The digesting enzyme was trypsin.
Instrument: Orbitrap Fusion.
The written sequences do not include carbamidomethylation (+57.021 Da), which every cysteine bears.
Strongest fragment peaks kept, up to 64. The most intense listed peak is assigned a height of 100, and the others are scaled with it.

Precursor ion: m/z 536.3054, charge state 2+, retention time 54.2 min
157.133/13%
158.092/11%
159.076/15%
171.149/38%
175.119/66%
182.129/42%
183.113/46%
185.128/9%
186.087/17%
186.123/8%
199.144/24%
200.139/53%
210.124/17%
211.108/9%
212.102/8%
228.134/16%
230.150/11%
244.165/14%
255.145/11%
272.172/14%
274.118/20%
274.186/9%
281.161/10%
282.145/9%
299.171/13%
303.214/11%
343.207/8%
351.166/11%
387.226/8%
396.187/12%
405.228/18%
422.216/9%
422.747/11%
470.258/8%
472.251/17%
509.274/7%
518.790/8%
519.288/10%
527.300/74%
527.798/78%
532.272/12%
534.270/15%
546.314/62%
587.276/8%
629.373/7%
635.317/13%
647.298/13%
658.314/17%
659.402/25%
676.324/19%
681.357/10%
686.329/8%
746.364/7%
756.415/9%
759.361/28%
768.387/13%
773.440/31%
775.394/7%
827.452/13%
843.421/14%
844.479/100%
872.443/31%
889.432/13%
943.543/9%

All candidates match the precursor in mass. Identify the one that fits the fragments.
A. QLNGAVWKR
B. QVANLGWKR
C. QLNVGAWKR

Selected: B, QVANLGWKR.

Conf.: firm
Assignments:
mz,ion
175.119,y1
303.214,y2
546.314,y4
659.402,y5
773.440,y6
387.226,y6++
844.479,y7
422.747,y7++
943.543,y8
228.134,b2
299.171,b3
158.092,y1-NH3
756.415,y6-NH3
827.452,y7-NH3
210.124,b2-H2O
211.108,b2-NH3
281.161,b3-H2O
282.145,b3-NH3
396.187,b4-NH3
509.274,b5-NH3
200.139,a2
527.300,p-H2O++
527.798,p-NH3++
186.087,AN internal
Probably mixed in: VVITADEAPR, 2+, precursor 535.79. Ions: b2 199.144, y2 272.172, y3 343.207, y4 472.251, y5 587.276, y6 658.314, y7 759.361, y8 872.443